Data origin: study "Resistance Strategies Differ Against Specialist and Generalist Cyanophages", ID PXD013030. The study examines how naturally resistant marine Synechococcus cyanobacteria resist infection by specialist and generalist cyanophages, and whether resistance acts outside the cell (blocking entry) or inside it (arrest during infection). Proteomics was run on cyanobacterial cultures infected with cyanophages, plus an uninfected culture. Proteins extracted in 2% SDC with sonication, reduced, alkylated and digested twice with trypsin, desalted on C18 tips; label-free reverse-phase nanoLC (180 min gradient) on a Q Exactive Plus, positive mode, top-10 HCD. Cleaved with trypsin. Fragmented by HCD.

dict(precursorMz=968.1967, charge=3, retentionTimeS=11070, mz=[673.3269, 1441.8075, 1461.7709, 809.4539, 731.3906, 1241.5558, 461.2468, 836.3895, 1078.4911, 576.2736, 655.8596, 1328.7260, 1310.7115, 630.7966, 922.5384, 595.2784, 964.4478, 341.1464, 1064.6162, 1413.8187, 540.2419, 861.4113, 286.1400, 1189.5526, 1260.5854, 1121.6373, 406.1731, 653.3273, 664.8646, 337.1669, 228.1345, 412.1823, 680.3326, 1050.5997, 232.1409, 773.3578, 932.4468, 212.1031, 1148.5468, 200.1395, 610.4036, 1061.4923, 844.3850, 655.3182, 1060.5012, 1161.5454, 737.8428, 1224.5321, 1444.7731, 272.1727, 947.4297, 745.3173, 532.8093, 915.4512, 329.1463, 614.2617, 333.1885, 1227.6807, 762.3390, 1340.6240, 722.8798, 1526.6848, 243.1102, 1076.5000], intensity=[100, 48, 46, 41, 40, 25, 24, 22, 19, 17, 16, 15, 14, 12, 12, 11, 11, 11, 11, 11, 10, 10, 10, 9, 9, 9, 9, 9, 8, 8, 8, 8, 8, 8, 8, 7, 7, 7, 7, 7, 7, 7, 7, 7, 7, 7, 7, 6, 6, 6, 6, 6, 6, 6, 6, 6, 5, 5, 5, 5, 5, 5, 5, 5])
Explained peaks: none
Putative IDs: unknown
Neutral mass: 2901.568 Da